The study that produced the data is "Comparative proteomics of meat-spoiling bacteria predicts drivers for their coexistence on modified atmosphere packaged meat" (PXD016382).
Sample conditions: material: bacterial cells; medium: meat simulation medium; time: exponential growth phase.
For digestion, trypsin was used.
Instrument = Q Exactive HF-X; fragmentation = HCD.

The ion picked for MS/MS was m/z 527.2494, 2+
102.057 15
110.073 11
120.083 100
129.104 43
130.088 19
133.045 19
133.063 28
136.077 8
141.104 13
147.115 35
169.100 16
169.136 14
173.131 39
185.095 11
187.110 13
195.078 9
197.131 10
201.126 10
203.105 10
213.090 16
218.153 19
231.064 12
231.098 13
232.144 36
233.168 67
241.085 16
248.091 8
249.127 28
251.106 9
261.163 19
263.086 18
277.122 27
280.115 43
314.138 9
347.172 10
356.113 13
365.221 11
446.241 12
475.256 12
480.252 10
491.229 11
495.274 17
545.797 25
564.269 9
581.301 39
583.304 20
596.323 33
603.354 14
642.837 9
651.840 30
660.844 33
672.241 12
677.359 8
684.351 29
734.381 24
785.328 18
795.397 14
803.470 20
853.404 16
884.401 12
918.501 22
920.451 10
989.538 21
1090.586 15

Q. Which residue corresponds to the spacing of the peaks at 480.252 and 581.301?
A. Delta = 101.049; match: threonine (T) (residue mass 101.048).

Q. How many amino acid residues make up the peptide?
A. Its length is 9 residues.

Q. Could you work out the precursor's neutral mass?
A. 1052.484 Da, obtained as 2 × (m/z − 1.00728).

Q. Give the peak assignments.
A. 102.057 is a1, 120.083 is immonium F, 129.104 is y1-H2O, 130.088 is y1-NH3, 147.115 is y1, 201.126 is y2-NH3, 218.153 is y2, 231.098 is a2, 241.085 is b2-H2O, 356.113 is b3-H2O, 365.221 is y3, 480.252 is y4, 564.269 is y5-NH3, 581.301 is y5, 795.397 is y7

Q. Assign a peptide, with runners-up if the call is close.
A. EEDVTDFAK
Probability correct: 99%
Lower-ranked matches: none close
Apparently also in the isolation window: C(cam)FDDENITHVDGR, 3+, precursor 526.57. Ions: 232.144 is y2, 347.172 is y3, 446.241 is y4, 583.304 is y5, 684.351 is y6